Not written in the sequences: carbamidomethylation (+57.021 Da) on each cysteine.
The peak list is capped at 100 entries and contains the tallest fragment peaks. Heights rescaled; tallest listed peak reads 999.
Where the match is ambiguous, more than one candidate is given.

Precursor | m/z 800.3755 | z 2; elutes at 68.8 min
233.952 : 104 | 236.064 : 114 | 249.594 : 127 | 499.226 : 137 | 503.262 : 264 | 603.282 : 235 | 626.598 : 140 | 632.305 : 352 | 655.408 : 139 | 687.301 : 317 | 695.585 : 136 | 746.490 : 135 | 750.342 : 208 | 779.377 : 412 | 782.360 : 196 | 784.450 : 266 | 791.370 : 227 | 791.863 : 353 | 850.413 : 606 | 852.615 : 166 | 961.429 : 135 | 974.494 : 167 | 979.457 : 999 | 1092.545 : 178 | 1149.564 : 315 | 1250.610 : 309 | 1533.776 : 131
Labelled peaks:
  503.262 y4
  632.305 y5
  779.377 y6
  850.413 y7
  979.457 y8
  1092.545 y9
  1149.564 y10
  1250.610 y11
  750.342 b7
  603.282 b6-H2O
  791.370 parent-H2O++
  791.863 parent-NH3++
Possible identities: {"YGETGIEAFEQEAR": "confident, 99%"}
Modifications: none
Molecular formula: C69H102N18O26
Precursor error: +9.5 ppm
Intensity explained: 65%
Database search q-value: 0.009
Protein match: Metabotropic glutamate receptor 3 (GRM3, Q14832)
Protein positions: 222-235
Neutral mass: 1598.736 Da
Specificity: one end was not made by the enzyme
Residues the ladder does not order: Y1-E3, Q11-R14

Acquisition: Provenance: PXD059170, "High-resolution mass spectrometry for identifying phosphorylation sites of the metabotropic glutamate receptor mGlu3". The origin of the sample is Homo sapiens. Experimental condition: strain: HEK293F; material: purified mGlu3-beta-arrestin1-scFv30 protein complex; genotype: co-expression of FLAG-mGlu3, beta-arrestin1-scFv30 and GRK2; medium: SMM293-TII expression medium; time: 48 h post-transfection; extract: Fe-NTA phosphopeptide enrichment of tryptic digest. Digested with trypsin. Acquired on Orbitrap Fusion with CID.